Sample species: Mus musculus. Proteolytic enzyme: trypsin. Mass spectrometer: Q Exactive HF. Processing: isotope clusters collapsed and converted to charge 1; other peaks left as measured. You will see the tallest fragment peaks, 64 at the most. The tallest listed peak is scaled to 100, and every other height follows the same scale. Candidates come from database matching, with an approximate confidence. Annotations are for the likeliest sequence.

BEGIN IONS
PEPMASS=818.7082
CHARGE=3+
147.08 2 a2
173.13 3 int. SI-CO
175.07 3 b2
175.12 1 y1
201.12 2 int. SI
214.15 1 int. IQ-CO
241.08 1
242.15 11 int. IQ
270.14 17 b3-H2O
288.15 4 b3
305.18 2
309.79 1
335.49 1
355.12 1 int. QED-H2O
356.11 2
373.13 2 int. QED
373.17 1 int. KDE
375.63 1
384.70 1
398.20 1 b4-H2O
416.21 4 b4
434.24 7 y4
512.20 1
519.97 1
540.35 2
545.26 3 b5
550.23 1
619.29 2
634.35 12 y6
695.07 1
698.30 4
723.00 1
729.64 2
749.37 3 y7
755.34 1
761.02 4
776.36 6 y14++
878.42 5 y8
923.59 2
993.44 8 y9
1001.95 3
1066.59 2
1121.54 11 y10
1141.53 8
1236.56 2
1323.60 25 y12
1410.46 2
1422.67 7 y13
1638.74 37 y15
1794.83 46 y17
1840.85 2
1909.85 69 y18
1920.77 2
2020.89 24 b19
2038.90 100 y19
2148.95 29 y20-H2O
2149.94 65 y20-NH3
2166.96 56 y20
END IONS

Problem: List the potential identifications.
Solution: SSIQEDGVSEVSDKDEDSLASTR
Confidence in the match: confident, 99%

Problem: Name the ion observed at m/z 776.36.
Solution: Assignment for m/z 776.36: y14++, i.e. the last 14 residues (EVSDKDEDSLASTR), charge 2+.

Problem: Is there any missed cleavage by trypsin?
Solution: Missed sites: 1, after K14.

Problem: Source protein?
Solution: tRNA methyltransferase 10 homolog C (Trmt10c, Q3UFY8), residues 68 to 90.